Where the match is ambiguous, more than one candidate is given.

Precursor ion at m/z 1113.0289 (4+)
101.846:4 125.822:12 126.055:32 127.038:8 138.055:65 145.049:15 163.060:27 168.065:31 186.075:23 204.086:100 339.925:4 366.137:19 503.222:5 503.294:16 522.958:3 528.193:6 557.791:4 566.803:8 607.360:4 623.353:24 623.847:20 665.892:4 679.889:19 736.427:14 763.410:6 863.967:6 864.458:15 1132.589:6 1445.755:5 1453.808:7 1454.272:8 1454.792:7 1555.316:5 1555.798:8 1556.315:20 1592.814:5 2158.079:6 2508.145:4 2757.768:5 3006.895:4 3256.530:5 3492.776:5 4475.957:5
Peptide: LSLHRPALEDLLLGSEAN[+1540.5285]LTCTLTGLR as its M+2 isotope
Confidence in the match: probable
Modifications: an N-glycan of composition HexNAc2Hex7 on N18
Chemical formula: C184H312N38O85S
Theoretical neutral mass: 4446.0980 Da
Explained intensity: 60%
Bonds covered: 7 of 26
Measured neutral mass: 4448.086 Da (M+2 peak)
Order not shown by the fragments: L1-R5, P6-D10, G14-L19, C21-R27
Annotated peaks:
| m/z | ion |
|---|---|
| 138.055 | HexNAc fragment |
| 168.065 | HexNAc-2H2O |
| 186.075 | HexNAc-H2O |
| 204.086 | HexNAc |
| 366.137 | HexHexNAc |
| 528.193 | Hex2HexNAc |
| 566.803 | b10²⁺ |
| 607.360 | b5 |
| 623.353 | b11²⁺ |
| 679.889 | b12²⁺ |
| 736.427 | b13²⁺ |
| 763.410 | y7 |
| 863.967 | b16-H2O²⁺ |
| 864.458 | y8 |
| 1132.589 | b10 |
| 1453.808 | Y0²⁺ |
| 1555.316 | Y1²⁺ |

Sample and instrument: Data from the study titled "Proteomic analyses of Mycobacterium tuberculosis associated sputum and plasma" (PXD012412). The study covers Mycobacterium tuberculosis and Homo sapiens. Proteomic survey of sputum and blood plasma from people with active tuberculosis, latent tuberculosis and healthy individuals, aiming to find biomarkers that distinguish infection outcomes. Recorded for this sample: extract: FASP tryptic digest. The protease here was trypsin. Data were collected with HCD fragmentation on Q Exactive.